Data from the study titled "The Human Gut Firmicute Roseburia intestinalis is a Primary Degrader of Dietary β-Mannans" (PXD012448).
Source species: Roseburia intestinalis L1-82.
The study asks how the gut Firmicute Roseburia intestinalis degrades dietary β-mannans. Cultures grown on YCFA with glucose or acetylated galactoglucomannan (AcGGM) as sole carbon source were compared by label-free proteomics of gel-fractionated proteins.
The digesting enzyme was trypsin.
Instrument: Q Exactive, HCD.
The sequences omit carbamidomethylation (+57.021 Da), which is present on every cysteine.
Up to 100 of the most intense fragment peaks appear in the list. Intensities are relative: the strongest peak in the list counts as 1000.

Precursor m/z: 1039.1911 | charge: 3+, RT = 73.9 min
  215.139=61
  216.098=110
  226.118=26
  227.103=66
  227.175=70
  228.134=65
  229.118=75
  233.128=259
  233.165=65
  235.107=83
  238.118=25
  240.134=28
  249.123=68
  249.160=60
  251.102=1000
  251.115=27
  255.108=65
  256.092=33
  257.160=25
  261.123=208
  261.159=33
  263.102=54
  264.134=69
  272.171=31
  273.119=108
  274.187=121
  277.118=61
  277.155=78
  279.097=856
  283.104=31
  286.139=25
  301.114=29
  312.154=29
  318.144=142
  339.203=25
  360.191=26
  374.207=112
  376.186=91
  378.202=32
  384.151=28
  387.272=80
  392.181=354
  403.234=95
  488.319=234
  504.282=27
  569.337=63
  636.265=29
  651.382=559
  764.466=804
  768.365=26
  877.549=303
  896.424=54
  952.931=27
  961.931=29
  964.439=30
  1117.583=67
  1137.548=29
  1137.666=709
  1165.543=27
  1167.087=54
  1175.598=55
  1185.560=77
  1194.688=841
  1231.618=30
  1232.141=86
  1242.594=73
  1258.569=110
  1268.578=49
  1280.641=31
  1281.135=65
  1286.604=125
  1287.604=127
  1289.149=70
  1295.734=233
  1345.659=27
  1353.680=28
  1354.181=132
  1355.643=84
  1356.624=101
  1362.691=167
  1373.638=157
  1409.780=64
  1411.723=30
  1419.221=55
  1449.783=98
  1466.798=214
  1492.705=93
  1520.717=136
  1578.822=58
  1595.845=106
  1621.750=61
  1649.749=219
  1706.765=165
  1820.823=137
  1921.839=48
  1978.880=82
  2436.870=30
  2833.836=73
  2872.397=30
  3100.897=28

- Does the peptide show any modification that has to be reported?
  None.

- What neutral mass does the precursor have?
  It comes to 3114.551 Da, via (m/z − 1.00728) × 3.

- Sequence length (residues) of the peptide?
  The peptide has 26 residues.

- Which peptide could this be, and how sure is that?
  1. DYIFDIDRFTSFEGNTGPYILYTIVR (99%)

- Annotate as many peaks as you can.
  [(274.187, "y2"), (387.272, "y3"), (488.319, "y4"), (651.382, "y5"), (764.466, "y6"), (877.549, "y7"), (1137.666, "y9"), (569.337, "y9++"), (1194.688, "y10"), (1295.734, "y11"), (1409.780, "y12"), (1466.798, "y13"), (1595.845, "y14"), (1117.583, "y19++"), (1289.149, "y22++"), (1362.691, "y23++"), (1419.221, "y24++"), (279.097, "b2"), (392.181, "b3"), (1185.560, "b9"), (1286.604, "b10"), (1373.638, "b11"), (1520.717, "b12"), (1649.749, "b13"), (1706.765, "b14"), (1820.823, "b15"), (1978.880, "b17"), (257.160, "y2-NH3"), (1449.783, "y13-NH3"), (1578.822, "y14-NH3"), (1280.641, "y22-NH3++"), (1353.680, "y23-H2O++"), (1354.181, "y23-NH3++"), (636.265, "b5-H2O"), (251.102, "a2"), (1492.705, "a12"), (1621.750, "a13"), (215.139, "internal TI"), (216.098, "internal NT"), (227.175, "internal IL"), (229.118, "internal DI"), (233.128, "internal PY-CO"), (233.165, "internal IF-CO"), (235.107, "internal SF"), (249.123, "internal FT"), (249.160, "internal YI-CO"), (255.108, "internal GNT-H2O"), (261.123, "internal PY"), (261.159, "internal IF"), (263.102, "internal FD"), (273.119, "internal GNT"), (277.118, "internal FE"), (277.155, "internal YI"), (283.104, "internal EGN-H2O"), (301.114, "internal EGN"), (318.144, "internal GPY"), (360.191, "internal LYT-H2O"), (374.207, "internal PYI"), (376.186, "internal IFD"), (378.202, "internal LYT"), (1281.135, "y22-NH3++ isotope"), (1287.604, "b10 isotope")]

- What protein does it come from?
  Arginine--tRNA ligase (argS, C7GC78), residues 458 to 483.